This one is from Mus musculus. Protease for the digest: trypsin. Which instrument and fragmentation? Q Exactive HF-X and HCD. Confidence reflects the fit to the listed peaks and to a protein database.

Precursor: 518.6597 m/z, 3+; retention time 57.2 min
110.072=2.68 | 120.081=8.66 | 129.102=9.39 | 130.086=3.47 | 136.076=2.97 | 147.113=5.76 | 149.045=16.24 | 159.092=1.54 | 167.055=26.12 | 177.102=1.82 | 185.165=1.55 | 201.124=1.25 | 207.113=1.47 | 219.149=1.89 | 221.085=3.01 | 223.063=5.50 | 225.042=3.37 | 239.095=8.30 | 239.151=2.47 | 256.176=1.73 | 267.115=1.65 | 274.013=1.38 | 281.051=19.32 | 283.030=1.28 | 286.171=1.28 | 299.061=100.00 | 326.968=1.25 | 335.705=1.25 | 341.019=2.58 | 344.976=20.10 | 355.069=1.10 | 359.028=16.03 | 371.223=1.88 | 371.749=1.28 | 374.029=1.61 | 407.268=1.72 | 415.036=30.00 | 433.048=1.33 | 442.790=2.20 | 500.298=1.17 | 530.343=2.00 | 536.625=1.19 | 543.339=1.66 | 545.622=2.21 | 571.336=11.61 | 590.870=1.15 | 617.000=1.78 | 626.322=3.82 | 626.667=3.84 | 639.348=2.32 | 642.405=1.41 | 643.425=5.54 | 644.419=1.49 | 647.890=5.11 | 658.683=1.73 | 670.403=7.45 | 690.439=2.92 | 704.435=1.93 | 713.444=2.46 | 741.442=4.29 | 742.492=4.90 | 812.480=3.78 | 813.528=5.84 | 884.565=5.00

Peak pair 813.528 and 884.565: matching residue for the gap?
The interval measures 71.037 and matches alanine (A), residue mass 71.037.

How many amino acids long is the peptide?
14 residues in total.

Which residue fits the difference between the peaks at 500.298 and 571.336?
For a gap of 71.038, the match is alanine (A), with residue mass 71.037.

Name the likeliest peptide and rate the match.
VRPFAVAAVLRNIK [confident, 99%]

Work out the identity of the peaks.
120.081: b2-NH3++
129.102: y1-H2O
130.086: y1-NH3
147.113: y1
239.151: b2-NH3
256.176: b2
286.171: b5++
335.705: b6++
371.223: b7++
371.749: y6++
407.268: y7++
442.790: y8++
500.298: b4
530.343: y4
543.339: a5
571.336: b5
590.870: b11++
642.405: a6
643.425: y5
647.890: b12++
670.403: b6
704.435: b13++
713.444: a7
741.442: b7
742.492: y6
812.480: b8
813.528: y7
884.565: y8

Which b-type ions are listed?
b2, b4, b5, b6, b7, b8, b11, b12 and b13.

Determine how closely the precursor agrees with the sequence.
Compared with the calculated m/z (518.6595), the error amounts to +0.5 ppm.

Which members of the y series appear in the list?
y1, y4, y5, y6, y7 and y8.

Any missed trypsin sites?
Cleavage did not occur after R11; the total is 1.